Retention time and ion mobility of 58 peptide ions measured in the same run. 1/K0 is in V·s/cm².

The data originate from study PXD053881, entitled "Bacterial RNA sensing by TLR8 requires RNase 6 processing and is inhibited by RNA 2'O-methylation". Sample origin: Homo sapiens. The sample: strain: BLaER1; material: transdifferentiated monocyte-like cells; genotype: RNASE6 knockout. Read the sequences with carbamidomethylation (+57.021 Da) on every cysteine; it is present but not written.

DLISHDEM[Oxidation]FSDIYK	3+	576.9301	60.9	0.825
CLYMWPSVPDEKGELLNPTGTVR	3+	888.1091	79.1	0.978
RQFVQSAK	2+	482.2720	4.3	0.828
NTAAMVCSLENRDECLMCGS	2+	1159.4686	67.0	1.182
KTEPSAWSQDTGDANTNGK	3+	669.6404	13.9	0.838
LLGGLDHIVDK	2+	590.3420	53.6	0.915
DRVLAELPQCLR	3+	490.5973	55.9	0.804
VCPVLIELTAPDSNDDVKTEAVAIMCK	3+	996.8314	83.5	1.075
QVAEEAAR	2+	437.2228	4.6	0.787
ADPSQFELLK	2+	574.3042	56.3	0.888
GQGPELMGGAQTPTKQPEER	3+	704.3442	26.0	0.865
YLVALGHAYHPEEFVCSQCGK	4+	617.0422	58.4	0.894
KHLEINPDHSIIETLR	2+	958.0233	44.4	1.115
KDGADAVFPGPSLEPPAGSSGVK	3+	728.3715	56.6	0.900
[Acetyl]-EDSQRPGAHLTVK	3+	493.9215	11.7	0.779
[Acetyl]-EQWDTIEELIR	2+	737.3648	89.4	0.989
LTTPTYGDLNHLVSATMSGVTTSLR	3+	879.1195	87.8	1.001
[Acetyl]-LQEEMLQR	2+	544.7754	44.6	0.876
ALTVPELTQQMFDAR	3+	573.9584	82.3	0.830
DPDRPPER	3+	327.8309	4.6	0.688
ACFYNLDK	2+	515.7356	33.6	0.857
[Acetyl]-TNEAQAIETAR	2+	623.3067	25.2	0.918
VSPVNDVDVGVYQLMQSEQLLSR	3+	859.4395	89.5	0.963
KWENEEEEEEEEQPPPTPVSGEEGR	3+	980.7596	37.0	0.914
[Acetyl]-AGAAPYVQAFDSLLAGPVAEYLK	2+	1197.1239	95.2	1.324
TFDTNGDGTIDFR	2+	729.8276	50.9	0.976
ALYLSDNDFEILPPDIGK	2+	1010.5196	86.0	1.171
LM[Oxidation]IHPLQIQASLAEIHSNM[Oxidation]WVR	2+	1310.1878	91.1	1.344
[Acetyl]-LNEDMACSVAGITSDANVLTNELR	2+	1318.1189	88.9	1.353
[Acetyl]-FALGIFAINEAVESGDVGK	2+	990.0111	95.3	1.246
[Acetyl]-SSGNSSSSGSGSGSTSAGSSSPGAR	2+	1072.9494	6.5	1.122
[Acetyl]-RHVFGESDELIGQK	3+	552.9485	38.7	0.812
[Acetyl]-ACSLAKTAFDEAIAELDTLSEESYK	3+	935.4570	93.0	1.011
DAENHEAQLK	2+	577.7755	6.4	0.908
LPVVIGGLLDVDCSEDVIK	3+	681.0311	87.4	0.923
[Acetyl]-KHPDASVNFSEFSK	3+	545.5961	39.2	0.775
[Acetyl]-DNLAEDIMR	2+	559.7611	60.2	0.882
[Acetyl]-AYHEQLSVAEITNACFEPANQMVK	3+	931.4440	76.0	1.010
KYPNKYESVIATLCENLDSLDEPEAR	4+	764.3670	83.1	0.896
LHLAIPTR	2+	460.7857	35.2	0.810
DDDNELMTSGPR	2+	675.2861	28.7	0.950
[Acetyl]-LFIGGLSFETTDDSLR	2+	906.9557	92.3	1.114
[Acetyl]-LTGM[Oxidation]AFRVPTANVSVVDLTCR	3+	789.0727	77.6	0.919
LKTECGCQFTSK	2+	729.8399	10.4	0.992
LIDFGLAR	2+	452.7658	61.4	0.817
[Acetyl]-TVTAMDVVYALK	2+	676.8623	83.6	0.997
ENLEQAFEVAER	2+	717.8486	63.3	0.975
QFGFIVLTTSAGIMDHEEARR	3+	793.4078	76.0	1.013
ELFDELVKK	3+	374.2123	51.1	0.694
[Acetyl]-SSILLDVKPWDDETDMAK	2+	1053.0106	80.4	1.215
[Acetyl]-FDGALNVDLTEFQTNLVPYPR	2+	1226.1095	94.9	1.302
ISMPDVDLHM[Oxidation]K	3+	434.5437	44.3	0.759
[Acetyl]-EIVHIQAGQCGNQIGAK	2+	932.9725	44.9	1.119
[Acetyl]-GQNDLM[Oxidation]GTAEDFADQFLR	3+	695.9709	74.0	0.856
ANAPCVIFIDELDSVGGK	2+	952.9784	86.1	1.144
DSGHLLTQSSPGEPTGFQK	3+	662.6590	39.3	0.866
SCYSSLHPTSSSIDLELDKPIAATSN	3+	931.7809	66.2	1.012
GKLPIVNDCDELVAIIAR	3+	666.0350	81.8	0.921